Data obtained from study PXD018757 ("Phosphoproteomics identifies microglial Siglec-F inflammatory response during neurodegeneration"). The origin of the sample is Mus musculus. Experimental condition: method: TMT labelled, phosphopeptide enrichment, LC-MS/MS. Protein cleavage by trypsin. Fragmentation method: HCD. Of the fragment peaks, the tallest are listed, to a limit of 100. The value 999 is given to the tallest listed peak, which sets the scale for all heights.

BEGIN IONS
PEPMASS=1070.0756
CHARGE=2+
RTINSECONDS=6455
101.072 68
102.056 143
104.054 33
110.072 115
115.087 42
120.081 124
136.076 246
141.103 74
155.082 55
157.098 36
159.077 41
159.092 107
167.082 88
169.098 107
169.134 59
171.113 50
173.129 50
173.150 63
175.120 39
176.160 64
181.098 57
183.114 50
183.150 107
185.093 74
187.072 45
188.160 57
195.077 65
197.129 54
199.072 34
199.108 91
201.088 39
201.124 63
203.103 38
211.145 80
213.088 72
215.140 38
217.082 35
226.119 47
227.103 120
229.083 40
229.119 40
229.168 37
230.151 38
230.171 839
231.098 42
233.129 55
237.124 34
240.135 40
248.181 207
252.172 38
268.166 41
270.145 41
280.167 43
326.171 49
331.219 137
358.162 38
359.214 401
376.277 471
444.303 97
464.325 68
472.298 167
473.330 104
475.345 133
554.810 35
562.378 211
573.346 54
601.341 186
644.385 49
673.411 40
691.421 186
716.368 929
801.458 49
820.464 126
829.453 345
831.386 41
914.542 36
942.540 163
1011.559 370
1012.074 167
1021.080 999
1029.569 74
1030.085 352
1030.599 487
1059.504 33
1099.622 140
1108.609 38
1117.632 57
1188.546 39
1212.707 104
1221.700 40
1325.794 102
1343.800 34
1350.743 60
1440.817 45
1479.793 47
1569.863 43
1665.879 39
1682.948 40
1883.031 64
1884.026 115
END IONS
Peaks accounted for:
ion	m/z
y1	376.28
y2	475.35
y3	562.38
y4	691.42
y5	820.46
y7	1030.60
b1	359.21
b2	472.30
b3	601.34
b4	716.37
b5	829.45
b6	942.54
y4-H2O	673.41
y8-H3PO4	1099.62
y9-H3PO4	1212.71
y10-H3PO4	1325.79
y11-H3PO4	1440.82
y12-H3PO4	1569.86
y13-H3PO4	1682.95
b7-H3PO4	1011.56
b8-H3PO4	1108.61
b9-H3PO4	1221.70
b10-H3PO4	1350.74
b11-H3PO4	1479.79
b13-H3PO4	1665.88
a1	331.22
a2	444.30
a3	573.35
a5	801.46
a6	914.54
prec-H3PO4^2	1021.08
PL-CO internal	183.15
ES-H2O internal	199.07
DL-CO internal	201.12
PL internal	211.15
ES internal	217.08
DL internal	229.12
LED internal	358.16
immonium E	102.06
tag ion	230.17
Proposed sequence: (+229.16)-ELEDLLS(+79.97)PLEESVK(+229.16) 0.99
PTMs: a TMT 6/10/11-plex tag on the N-terminus, phosphorylation on S7 and a TMT 6/10/11-plex tag on K14; Monoisotopic mass: 2138.1165 Da; Intensity explained: 64%; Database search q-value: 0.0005; Order not shown by the fragments: P8-L9